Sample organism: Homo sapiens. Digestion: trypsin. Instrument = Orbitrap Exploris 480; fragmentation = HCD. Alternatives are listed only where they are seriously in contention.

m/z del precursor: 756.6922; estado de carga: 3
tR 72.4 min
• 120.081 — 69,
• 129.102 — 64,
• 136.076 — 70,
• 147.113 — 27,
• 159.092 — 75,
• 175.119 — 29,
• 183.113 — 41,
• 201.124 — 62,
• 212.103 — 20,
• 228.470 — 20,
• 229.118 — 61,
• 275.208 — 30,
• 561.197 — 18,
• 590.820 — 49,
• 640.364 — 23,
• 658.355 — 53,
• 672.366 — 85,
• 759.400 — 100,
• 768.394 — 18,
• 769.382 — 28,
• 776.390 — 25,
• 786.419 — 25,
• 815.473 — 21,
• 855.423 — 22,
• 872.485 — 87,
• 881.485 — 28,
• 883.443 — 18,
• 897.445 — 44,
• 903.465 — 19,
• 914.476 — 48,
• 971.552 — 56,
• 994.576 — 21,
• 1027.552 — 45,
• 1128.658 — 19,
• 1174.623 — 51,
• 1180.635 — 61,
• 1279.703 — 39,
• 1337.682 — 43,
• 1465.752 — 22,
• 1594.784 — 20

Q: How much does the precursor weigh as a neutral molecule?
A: 2267.055 Da, found by subtracting 1.00728 from the m/z and multiplying the difference by 3.

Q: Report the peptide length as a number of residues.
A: Length: 20 residues.

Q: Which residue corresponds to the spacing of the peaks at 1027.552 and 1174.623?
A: A difference of 147.071 is observed; it matches phenylalanine (F), residue mass 147.068.

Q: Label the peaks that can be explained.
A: 120.081 F immonium, 129.102 y1-H2O, 136.076 Y immonium, 147.113 y1, 201.124 a2, 212.103 internal GGP, 229.118 b2, 275.208 y2, 561.197 b5, 658.355 y7, 768.394 y8-H2O, 769.382 y8-NH3, 897.445 y9-NH3, 914.476 y9, 1027.552 y10, 1174.623 y11, 1337.682 y12, 1465.752 y13, 1594.784 y14

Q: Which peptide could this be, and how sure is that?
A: IDCDNLEQYFIQQGGGPDKK (prob. 99%)

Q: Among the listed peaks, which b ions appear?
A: b2 and b5.

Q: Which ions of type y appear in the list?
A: y1, y2, y7, y9, y10, y11, y12, y13 and y14.

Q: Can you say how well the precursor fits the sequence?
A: The calculated value is m/z 756.6916, and the resulting error is +0.8 ppm.